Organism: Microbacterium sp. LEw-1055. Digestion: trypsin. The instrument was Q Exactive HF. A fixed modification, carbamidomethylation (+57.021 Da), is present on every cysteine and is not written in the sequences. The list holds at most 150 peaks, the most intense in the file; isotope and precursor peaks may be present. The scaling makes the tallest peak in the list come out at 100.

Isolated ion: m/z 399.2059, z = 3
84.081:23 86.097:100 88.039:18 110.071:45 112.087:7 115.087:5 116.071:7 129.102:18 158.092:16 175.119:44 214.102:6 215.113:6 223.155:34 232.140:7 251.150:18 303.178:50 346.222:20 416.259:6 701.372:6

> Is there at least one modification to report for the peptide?
None.

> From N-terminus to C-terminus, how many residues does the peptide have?
Peptide length = 11 residues.

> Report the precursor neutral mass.
Computed: 1194.596 Da. Method: (m/z − 1.00728) × 3.

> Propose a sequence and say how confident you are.
HILEGDDIAGR
Chance of being right: 98%

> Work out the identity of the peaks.
86.10: imm. L/I; 88.04: imm. D; 110.07: imm. H; 112.09: imm. R-NH3; 158.09: y1-NH3; 175.12: y1; 215.11: y2-NH3; 223.16: a2; 232.14: y2; 251.15: b2; 303.18: y3; 346.22: b3-H2O; 416.26: y4

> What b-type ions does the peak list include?
b2.

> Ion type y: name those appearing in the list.
y1, y2, y3 and y4.